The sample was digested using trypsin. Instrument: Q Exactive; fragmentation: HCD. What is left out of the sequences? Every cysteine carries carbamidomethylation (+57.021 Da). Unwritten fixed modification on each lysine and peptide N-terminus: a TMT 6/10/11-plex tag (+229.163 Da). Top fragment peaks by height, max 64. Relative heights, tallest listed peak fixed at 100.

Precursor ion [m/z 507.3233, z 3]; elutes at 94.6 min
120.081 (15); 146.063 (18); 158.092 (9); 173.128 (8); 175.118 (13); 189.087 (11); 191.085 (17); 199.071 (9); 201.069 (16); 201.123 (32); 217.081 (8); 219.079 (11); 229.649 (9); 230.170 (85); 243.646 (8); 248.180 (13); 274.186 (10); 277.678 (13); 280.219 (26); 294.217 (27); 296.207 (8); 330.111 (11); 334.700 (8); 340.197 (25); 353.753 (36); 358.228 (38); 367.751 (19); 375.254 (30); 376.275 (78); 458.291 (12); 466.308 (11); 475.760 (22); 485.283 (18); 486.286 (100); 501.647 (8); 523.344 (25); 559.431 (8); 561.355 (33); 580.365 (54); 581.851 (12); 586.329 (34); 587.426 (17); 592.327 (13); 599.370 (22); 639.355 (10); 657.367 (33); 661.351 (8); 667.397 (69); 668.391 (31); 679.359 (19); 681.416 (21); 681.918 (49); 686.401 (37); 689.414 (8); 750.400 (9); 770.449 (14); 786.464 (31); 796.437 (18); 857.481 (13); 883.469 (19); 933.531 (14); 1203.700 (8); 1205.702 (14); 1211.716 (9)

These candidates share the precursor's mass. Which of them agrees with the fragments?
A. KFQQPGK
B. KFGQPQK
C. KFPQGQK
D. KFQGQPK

C fits best.

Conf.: very high
Interpreted peaks:
y1	376.275
y3	561.355
y4	689.414
y5	786.464
y6	933.531
b1	587.426
b1++	294.217
b2++	367.751
a1	559.431
precursor-NH3+++	501.647
immonium F	120.081
whole tag	230.170